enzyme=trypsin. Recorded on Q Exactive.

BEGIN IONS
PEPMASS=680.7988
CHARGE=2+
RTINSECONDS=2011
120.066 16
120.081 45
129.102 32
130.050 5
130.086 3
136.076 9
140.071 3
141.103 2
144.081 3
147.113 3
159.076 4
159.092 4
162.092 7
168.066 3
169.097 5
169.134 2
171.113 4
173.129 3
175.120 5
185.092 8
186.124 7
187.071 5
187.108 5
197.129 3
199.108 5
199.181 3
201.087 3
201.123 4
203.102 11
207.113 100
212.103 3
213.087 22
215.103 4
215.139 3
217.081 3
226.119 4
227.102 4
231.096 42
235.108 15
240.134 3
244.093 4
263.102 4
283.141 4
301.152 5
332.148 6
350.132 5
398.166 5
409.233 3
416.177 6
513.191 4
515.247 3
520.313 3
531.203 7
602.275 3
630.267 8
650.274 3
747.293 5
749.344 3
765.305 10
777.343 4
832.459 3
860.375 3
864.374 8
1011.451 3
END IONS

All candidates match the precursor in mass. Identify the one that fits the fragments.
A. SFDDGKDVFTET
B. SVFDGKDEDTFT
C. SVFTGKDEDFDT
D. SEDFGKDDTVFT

Pick A, SFDDGKDVFTET. Ion matches (b and y): 7 for A, 3 for B, 2 for C and 3 for D.

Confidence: high, 99%
Ions assigned:
mz,ion
120.066,y1
120.081,imm F
186.124,int GK
187.108,int DV-CO
207.113,a2
215.103,int DV
231.096,y2-H2O
235.108,b2
263.102,int FD
301.152,int DGK
332.148,y3-H2O
350.132,b3
416.177,int DDGK
650.274,b6
747.293,b7-H2O
765.305,b7
864.374,b8
1011.451,b9